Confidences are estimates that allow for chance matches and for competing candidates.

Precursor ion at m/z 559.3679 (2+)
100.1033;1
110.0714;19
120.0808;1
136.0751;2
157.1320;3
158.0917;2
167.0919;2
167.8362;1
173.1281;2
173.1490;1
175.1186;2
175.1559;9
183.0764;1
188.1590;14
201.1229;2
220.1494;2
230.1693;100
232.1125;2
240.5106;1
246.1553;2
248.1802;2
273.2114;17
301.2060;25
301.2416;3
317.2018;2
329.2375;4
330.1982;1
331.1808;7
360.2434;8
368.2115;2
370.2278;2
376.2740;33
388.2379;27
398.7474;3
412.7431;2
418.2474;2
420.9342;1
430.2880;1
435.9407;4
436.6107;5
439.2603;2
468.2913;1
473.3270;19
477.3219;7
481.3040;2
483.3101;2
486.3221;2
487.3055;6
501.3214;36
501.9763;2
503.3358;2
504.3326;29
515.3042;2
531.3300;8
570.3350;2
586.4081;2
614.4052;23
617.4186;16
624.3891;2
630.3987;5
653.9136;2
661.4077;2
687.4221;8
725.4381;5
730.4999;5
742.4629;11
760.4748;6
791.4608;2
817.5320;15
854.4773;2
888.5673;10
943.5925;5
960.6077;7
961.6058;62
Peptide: [+229.1629]-ASLLAGK[+229.1629] (confidence 98%)
Elemental formula: C45[13C]8H94N10[15N]2O13
Calculated mass: 1116.7272 Da
Bond coverage: 5 of 6
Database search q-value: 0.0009
Assignments:
376.2740	y1
504.3326	y3
617.4186	y4
730.4999	y5
817.5320	y6
301.2060	b1
388.2379	b2
501.3214	b3
614.4052	b4
742.4629	b6
486.3221	y3-18
487.3055	y3-17
370.2278	b2-18
483.3101	b3-18
273.2114	a1
360.2434	a2
473.3270	a3
586.4081	a4
173.1281	internal-SL-28
201.1229	internal-SL
230.1693	intact tag

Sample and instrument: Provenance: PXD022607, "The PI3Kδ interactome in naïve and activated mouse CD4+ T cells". The sample was sourced from Mus musculus. Sample details: material: CD4+ T cell blasts; extract: streptavidin affinity purification; mixed: p110δ-AviTag vs control pull-down, unstimulated vs TCR-stimulated. The digesting enzyme was trypsin. Data were collected with HCD fragmentation on Q Exactive Plus.